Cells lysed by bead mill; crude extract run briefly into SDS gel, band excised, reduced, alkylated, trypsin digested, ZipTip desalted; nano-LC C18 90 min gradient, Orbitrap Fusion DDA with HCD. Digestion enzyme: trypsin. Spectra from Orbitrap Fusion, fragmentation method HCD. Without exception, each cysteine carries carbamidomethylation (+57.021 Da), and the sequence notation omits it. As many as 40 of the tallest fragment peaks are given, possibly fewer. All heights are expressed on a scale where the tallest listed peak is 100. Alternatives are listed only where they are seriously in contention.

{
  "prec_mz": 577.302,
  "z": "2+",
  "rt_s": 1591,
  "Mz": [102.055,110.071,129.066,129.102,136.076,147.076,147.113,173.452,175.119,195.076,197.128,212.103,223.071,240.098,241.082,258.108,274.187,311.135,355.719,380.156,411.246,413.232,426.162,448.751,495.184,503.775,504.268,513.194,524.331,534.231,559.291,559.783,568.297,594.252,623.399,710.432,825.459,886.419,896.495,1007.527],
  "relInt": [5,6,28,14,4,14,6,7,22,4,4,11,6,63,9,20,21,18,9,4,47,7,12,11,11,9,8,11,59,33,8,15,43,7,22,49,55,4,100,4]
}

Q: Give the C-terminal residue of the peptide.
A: The residue is arginine (R).

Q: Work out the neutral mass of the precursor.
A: 1152.589 Da, where the mass equals 2 times (m/z − 1.00728).

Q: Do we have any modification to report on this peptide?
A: Modifications to report: none.

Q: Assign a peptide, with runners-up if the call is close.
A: EQADSVLHVR
Confidence in the match: 0.99

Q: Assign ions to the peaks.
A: 102.055: a1; 110.071: immonium H; 175.119: y1; 240.098: b2-18; 241.082: b2-17; 258.108: b2; 274.187: y2; 311.135: b3-18; 355.719: y6^2+; 411.246: y3; 413.232: y7^2+; 426.162: b4-18; 448.751: y8^2+; 503.775: y9-18^2+; 504.268: y9-17^2+; 513.194: b5-18; 524.331: y4; 568.297: prec-18^2+; 623.399: y5; 710.432: y6; 825.459: y7; 896.495: y8; 1007.527: y9-17